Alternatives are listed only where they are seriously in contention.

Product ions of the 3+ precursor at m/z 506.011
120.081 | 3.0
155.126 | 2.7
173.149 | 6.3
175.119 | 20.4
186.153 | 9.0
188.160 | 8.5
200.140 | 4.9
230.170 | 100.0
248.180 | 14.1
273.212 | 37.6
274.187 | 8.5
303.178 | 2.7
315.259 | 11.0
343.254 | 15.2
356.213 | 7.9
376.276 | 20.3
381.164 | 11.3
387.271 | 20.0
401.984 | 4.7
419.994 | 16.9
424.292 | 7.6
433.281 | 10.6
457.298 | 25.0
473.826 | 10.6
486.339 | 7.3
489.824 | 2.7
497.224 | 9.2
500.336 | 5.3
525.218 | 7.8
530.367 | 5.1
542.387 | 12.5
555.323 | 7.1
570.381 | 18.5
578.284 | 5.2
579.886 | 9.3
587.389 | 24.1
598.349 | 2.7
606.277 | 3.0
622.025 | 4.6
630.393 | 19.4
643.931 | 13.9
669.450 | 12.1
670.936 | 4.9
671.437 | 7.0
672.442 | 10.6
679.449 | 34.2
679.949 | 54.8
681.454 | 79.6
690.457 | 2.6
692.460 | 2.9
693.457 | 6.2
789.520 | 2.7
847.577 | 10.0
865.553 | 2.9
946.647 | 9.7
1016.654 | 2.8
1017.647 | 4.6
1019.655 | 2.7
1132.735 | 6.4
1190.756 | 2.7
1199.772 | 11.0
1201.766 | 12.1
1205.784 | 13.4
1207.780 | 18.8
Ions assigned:
m/z 376.276: y1
m/z 847.577: y3
m/z 424.292: y3^2
m/z 946.647: y4
m/z 473.826: y4^2
m/z 530.367: y5^2
m/z 587.389: y6^2
m/z 343.254: b1
m/z 457.298: b2
m/z 570.381: b3
m/z 669.450: b4
m/z 315.259: a1
m/z 542.387: a3
m/z 500.336: p-NH3^3
m/z 230.170: whole tag
Putative peptide: [TMT6plex]-LNIVNK[TMT6plex]K[TMT6plex], almost certain
Mods: a TMT 6/10/11-plex tag on the N-terminus, a TMT 6/10/11-plex tag on K6 and a TMT 6/10/11-plex tag on K7; Elemental formula: C61[13C]12H129N14[15N]3O16; Calculated mass: 1515.0117 Da; Matched intensity: 34%; From protein: Receptor-type tyrosine-protein phosphatase C (PTPRC, P08575); Organism: Homo sapiens; Neutral mass: 1515.011 Da; Residues whose order the peaks leave open: N5-K6

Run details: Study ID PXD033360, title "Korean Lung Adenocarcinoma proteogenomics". The sample was taken from Homo sapiens. Recorded for this sample: material: lung tissue; clinical group: never-smoker lung adenocarcinoma without EGFR or ALK alteration; extract: tryptic peptides, high-pH reversed-phase fraction, global proteome; fraction: 8. Protease for the digest: trypsin. Mass spectrometer Q Exactive, fragmentation HCD.